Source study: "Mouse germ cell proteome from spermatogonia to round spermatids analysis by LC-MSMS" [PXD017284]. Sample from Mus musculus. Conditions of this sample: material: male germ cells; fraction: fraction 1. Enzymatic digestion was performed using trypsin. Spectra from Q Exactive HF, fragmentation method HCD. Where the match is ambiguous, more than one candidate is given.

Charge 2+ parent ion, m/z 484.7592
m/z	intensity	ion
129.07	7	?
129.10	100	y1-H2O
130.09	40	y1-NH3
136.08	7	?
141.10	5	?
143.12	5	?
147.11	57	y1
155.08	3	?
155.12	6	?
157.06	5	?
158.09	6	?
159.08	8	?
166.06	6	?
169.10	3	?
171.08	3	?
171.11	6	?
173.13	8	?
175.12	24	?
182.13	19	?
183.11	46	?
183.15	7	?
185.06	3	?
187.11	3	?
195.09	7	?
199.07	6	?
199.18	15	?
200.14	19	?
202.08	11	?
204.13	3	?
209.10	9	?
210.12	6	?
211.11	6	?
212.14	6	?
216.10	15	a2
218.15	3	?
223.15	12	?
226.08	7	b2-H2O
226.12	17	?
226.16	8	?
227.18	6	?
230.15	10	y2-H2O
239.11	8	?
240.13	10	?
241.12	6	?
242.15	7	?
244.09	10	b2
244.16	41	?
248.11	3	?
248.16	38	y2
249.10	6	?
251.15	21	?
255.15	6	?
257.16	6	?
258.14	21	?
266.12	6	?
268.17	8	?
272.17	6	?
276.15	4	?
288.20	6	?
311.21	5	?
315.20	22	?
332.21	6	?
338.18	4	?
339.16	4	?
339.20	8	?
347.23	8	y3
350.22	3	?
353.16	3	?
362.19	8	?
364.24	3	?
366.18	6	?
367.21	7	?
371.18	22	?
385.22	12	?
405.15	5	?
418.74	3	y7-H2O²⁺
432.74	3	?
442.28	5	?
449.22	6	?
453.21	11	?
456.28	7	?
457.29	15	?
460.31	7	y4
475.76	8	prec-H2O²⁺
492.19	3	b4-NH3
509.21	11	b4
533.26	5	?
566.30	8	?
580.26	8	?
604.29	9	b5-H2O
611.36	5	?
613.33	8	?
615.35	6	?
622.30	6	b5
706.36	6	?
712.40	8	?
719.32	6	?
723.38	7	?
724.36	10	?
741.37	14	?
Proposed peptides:
1) NEQHLVTK, 0.80
2) QVQDLHTK, 0.10
Observed mass: 967.504 Da